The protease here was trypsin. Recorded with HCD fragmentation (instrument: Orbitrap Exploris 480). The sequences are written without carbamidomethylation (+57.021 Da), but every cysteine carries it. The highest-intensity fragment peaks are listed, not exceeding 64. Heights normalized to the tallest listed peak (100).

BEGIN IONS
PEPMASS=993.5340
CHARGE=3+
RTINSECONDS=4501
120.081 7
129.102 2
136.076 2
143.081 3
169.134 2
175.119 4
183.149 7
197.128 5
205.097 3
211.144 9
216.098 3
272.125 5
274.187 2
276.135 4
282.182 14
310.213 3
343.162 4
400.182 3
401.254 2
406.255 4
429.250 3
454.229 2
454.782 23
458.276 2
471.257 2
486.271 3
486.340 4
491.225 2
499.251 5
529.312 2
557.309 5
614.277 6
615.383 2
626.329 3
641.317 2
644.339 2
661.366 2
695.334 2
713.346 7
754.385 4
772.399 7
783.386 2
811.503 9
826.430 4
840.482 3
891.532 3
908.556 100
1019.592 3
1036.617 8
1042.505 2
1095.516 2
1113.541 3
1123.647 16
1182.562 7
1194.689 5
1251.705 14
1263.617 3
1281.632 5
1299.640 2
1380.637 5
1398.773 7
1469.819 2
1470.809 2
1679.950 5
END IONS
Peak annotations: 120.08 [immonium F]; 143.08 [b2]; 169.13 [internal VP-28]; 175.12 [y1]; 183.15 [internal PL-28]; 197.13 [internal VP]; 205.10 [internal FG]; 211.14 [internal PL]; 216.10 [internal SQ]; 272.13 [b3]; 274.19 [y2]; 276.14 [internal AFG]; 282.18 [internal PLA]; 310.21 [internal VPL]; 343.16 [b4]; 400.18 [b5]; 406.26 [y7^2+]; 429.25 [internal PLAF]; 454.78 [y8^2+]; 471.26 [a6]; 486.27 [internal PLAFG]; 486.34 [y4]; 499.25 [b6]; 557.31 [internal PLAFGA]; 614.28 [b7]; 615.38 [y5]; 695.33 [b8-18]; 713.35 [b8]; 811.50 [y7]; 826.43 [b9]; 840.48 [y16^2+]; 891.53 [y8-17]; 908.56 [y8]; 1019.59 [y9-17]; 1036.62 [y9]; 1042.51 [b11]; 1113.54 [b12]; 1123.65 [y10]; 1182.56 [b13-18]; 1194.69 [y11]; 1251.71 [y12]; 1281.63 [b14-18]; 1299.64 [b14]; 1398.77 [y13]; 1469.82 [y14]; 1679.95 [y16]
Plausible peptides: {"AAEAGVDVIDTASVPLAFGASQPPVELVVR": "high, 99%"}
Modified residues: none; Calculated monoisotopic mass: 2977.5761 Da; Matched intensity: 87%; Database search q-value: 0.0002; Neutral mass: 2977.580 Da; Residues the ladder does not order: D10-T11, S13-V14, P15-L16, P24-V25, L27-V28